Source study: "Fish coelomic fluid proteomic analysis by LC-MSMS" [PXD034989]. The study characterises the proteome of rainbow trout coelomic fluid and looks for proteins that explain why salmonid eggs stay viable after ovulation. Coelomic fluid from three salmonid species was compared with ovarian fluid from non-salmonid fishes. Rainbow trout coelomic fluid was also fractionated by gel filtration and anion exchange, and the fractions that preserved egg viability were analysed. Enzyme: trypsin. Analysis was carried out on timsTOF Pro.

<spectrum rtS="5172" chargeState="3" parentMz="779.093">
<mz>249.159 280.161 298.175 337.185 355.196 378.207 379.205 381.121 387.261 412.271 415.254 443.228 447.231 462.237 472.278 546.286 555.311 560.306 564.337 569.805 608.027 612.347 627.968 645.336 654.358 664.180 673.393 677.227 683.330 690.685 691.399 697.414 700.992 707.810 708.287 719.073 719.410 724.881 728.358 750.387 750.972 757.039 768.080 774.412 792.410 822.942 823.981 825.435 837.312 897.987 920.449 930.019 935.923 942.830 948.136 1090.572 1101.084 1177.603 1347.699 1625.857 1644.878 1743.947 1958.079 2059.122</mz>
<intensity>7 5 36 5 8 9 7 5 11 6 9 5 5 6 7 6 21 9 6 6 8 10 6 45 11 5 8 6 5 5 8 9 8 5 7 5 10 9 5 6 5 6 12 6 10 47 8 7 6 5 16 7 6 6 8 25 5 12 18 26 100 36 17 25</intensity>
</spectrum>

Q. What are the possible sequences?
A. YLTTLVPVTGLSGLQFPTHYK (secure, 99%)

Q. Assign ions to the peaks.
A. y15 (1644.878) | y15++ (822.942) | y5 (645.336) | y16 (1743.947) | internal PVT (298.175) | y19 (2059.122) | y9 (1090.572) | internal PVTGLS (555.311) | y12 (1347.699) | y18 (1958.079) | y10 (1177.603) | y6 (792.410) | b3 (378.207) | y13++ (724.881) | internal TTLV (415.254) | b6-H2O (673.393) | b6 (691.399) | internal PVTG (355.196) | a2 (249.159) | y14++ (774.412) | y3 (447.231)

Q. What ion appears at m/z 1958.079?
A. The m/z 1958.079 peak is y18, meaning the last 18 residues (TLVPVTGLSGLQFPTHYK), charge 1+.

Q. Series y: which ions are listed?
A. y3, y5, y6, y9, y10, y12, y13, y14, y15, y16, y18 and y19.

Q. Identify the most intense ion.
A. m/z 1644.878, ion y15, the last 15 residues (PVTGLSGLQFPTHYK), charge 1+.